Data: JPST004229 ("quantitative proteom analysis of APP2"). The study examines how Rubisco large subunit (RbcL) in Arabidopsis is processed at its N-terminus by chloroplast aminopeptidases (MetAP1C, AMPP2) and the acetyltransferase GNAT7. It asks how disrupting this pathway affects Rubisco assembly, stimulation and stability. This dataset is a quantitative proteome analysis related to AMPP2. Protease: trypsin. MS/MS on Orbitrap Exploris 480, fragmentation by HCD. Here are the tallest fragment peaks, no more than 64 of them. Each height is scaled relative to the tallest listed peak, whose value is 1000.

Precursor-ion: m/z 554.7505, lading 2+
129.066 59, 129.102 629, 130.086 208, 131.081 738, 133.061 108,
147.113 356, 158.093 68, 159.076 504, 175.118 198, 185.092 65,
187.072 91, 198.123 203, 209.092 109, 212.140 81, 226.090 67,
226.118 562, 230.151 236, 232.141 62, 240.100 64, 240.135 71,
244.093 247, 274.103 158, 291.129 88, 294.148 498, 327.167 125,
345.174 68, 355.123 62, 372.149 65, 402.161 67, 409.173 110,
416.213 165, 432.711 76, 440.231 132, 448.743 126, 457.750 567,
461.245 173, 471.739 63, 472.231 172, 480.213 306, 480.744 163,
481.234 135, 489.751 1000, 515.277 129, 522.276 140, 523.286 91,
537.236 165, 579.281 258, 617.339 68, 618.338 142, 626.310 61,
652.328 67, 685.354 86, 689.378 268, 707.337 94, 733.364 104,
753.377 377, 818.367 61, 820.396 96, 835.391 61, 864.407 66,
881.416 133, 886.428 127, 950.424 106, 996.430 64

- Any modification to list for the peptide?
  Yes, it bears oxidation on M9.

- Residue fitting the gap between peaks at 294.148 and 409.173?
  Between the peaks lies a gap of 115.025, matching aspartate (D), for which the residue mass is 115.027.

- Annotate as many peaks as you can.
  - 129.102: y1-H2O
- 130.086: y1-NH3
- 131.081: a2
- 147.113: y1
- 159.076: b2
- 230.151: y2-CH4SO
- 274.103: b3
- 294.148: y2
- 345.174: y3-CH4SO
- 372.149: internal DQQ
- 402.161: b4
- 409.173: y3
- 416.213: y4-CH4SO
- 480.213: y4
- 579.281: y5
- 707.337: y6
- 818.367: y7-NH3
- 835.391: y7
- 886.428: y8-CH4SO
- 950.424: y8

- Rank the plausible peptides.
  - SADQQVADM[Oxidation]K [99%]

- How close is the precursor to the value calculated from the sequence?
  The m/z calculates to 554.7506, so the error is -0.2 ppm.